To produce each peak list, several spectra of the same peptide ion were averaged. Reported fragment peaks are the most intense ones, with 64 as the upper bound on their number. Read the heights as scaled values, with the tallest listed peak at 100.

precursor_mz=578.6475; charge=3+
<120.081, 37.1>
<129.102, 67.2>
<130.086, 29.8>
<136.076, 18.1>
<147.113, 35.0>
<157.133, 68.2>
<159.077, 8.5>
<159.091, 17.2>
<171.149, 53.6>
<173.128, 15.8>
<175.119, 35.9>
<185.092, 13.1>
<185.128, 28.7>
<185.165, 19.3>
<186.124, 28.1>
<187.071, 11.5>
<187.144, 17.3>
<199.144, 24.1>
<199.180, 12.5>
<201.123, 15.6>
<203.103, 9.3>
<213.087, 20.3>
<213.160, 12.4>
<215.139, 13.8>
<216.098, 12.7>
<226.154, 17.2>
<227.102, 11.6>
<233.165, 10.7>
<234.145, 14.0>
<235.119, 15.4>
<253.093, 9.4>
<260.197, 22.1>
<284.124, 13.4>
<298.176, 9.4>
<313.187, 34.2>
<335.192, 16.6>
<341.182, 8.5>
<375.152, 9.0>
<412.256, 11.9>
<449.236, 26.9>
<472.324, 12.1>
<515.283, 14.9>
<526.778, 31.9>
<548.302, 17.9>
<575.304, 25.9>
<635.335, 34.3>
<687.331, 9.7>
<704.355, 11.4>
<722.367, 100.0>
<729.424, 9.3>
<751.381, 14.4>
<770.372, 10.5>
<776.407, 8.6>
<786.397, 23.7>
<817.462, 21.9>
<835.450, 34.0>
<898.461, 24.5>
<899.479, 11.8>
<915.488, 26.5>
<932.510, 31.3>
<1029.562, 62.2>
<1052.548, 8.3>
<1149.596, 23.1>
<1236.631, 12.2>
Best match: VVNVSTGEILSSVNTSK 99%
Mods: none | Molecular formula: C73H128N20O28 | Calculated mass: 1732.9207 Da | Taxon: Escherichia coli | Order not fixed by the main ion series: S5-E8
Annotated peaks:
m/z 129.102: y1-18
m/z 130.086: y1-17
m/z 147.113: y1
m/z 171.149: a2
m/z 199.144: b2
m/z 234.145: y2
m/z 313.187: b3
m/z 335.192: y3
m/z 375.152: int. STGE
m/z 412.256: b4
m/z 449.236: y4
m/z 548.302: y5
m/z 635.335: y6
m/z 704.355: y7-18
m/z 722.367: y7
m/z 786.397: b8
m/z 835.450: y8
m/z 899.479: b9

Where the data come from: The sample was obtained from Escherichia coli. The spectra were recorded with HCD fragmentation.